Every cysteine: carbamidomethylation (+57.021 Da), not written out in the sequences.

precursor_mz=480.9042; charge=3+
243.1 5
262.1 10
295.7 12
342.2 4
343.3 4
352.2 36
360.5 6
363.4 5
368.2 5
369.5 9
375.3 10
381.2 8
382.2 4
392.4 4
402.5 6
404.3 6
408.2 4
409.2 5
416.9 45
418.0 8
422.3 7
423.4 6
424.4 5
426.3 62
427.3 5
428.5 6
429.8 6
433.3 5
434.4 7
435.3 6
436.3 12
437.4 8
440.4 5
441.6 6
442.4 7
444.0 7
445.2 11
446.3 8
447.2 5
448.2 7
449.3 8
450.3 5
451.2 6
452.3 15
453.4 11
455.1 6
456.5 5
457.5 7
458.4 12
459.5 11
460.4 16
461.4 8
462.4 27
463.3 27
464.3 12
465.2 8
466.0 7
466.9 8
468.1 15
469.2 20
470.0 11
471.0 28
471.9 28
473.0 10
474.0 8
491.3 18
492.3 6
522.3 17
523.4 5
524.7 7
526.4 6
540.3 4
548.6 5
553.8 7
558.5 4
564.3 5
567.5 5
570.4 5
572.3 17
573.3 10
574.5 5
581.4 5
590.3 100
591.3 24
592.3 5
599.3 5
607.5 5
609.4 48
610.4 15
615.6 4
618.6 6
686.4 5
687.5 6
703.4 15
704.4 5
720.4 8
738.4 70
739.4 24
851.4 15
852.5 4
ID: GM(ox)ASGAVIESFLDK, probability 0.99
Molecular formula: C62H101N15O22S; Theoretical neutral mass: 1439.6966 Da; Error: -4.1 ppm; Share of listed intensity explained: 45%; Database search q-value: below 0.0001; Neutral mass: 1439.691 Da; Order not fixed by the main ion series: G1-A6, D13-K14
Labelled peaks:
ion	m/z
y2+	262.1
b7++	295.7
b8++	352.2
y3+	375.3
b9++	416.9
y7++	426.3
b10++	460.4
b6+	491.3
b6+ isotope	492.3
y4+	522.3
y4+ isotope	523.4
b7+ or b12++	590.3
y5+	609.4
y5+ isotope	610.4
b8+	703.4
b8+ isotope	704.4
y6-H2O+	720.4
y6+	738.4
y6+ isotope	739.4
y7+	851.4
y7+ isotope	852.5

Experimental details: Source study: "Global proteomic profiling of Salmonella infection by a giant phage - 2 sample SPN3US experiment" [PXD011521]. Digest: trypsin. Instrument used: LTQ Orbitrap Velos. MS2 resolution: low (0.5 m/z tolerance).